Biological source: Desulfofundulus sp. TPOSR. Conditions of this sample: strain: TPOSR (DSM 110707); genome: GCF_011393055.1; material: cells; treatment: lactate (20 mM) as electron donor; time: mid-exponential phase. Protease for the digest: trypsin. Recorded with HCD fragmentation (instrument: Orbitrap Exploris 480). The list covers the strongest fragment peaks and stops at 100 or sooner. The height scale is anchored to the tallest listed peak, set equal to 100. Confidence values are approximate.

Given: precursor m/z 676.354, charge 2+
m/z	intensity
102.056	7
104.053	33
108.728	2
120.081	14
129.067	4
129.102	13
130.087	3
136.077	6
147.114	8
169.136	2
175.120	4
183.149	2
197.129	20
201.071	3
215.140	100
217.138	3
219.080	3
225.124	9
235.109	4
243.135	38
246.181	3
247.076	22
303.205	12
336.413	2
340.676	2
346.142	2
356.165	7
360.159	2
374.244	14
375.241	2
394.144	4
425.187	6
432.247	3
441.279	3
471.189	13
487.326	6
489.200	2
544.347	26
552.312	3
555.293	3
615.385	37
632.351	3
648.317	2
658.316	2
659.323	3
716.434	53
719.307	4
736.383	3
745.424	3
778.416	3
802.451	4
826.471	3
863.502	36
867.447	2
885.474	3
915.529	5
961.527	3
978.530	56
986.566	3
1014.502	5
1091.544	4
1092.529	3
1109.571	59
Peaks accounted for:
ion	m/z
y1	147.114
y2	246.181
y3	303.205
y4	374.244
y5	487.326
y6	544.347
y7	615.385
y8	716.434
y9	863.502
y10	978.530
y11	1109.571
y11^2	555.293
b2	243.135
b4	489.200
y1-18	129.102
y1-17	130.087
b2-18	225.124
b3-18	356.165
b4-18	471.189
b6-18	719.307
a1	102.056
a2	215.140
int AG	129.067
int MD-28	219.080
int MD	247.076
int IMD	360.159
int MDF	394.144
M immonium	104.053
F immonium	120.081
Interpretation: EIMDFTAGLAGVK
ID confidence: firm, 99%
Elemental formula: C60H98N14O19S; Intensity explained: 83%; Neutral mass: 1350.693 Da; Order not fixed by the main ion series: E1-I2